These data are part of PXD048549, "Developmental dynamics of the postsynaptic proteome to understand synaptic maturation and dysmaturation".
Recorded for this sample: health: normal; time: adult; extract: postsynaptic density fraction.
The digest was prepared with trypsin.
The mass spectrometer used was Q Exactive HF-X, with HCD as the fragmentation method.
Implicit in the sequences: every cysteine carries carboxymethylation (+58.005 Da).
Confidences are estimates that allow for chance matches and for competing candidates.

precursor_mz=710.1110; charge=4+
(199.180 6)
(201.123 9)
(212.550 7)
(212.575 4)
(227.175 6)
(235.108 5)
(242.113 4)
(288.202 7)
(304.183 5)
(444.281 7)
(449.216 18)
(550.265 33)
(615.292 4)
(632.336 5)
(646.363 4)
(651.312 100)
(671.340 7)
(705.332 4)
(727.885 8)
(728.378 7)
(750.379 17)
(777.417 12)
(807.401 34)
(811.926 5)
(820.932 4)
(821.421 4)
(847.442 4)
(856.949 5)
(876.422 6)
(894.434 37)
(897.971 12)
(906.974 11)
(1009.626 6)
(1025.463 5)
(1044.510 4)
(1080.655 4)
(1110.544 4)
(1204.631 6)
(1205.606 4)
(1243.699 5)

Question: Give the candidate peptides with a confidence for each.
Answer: KLTTPTYGDLNHLVSATMSGVTTCLR, confident, 99%

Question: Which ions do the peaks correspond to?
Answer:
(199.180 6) unknown
(201.123 9) internal-VT
(212.550 7) unknown
(212.575 4) unknown
(227.175 6) unknown
(235.108 5) unknown
(242.113 4) unknown
(288.202 7) y2
(304.183 5) unknown
(444.281 7) b4
(449.216 18) y3
(550.265 33) y4
(615.292 4) unknown
(632.336 5) unknown
(646.363 4) unknown
(651.312 100) y5
(671.340 7) b12++
(705.332 4) unknown
(727.885 8) b13++
(728.378 7) unknown
(750.379 17) y6
(777.417 12) b14++
(807.401 34) y7
(811.926 5) b15-H2O++
(820.932 4) b15++
(821.421 4) unknown
(847.442 4) b16-H2O++
(856.949 5) unknown
(876.422 6) y8-H2O
(894.434 37) y8
(897.971 12) b17-H2O++
(906.974 11) b17++
(1009.626 6) unknown
(1025.463 5) y9
(1044.510 4) b20++
(1080.655 4) unknown
(1110.544 4) unknown
(1204.631 6) b11
(1205.606 4) unknown
(1243.699 5) unknown

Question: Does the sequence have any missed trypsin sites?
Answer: 1 missed: after K1.

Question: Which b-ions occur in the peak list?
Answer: b4, b11, b12, b13, b14, b15, b17 and b20.